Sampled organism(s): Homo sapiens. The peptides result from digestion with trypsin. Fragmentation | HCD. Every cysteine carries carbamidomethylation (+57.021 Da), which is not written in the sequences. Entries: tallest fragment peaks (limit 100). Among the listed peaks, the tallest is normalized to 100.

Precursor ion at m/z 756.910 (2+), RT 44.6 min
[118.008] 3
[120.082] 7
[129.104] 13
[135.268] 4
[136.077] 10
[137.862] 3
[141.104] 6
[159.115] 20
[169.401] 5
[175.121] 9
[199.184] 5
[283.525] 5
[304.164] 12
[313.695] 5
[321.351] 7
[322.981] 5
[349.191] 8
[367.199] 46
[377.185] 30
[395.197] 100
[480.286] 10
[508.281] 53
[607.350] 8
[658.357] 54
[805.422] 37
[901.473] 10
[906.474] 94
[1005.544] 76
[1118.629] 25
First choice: [Gln->pyro-Glu]-QPSVLVTFPKEER (prob. 99%)
Modified residues: cyclisation to pyroglutamate on the N-terminus
Intensity explained: 84%
Precursor neutral mass: 1511.805 Da
Order not fixed by the main ion series: Q1-V4, P9-E11
What each peak is: {"b4": 395.197, "y7": 906.474, "y8": 1005.544, "y5": 658.357, "b5": 508.281, "a4": 367.199, "y6": 805.422, "b4-H2O": 377.185, "y9": 1118.629, "y2": 304.164, "a5": 480.286, "y1": 175.121, "b6": 607.350, "imm F": 120.082}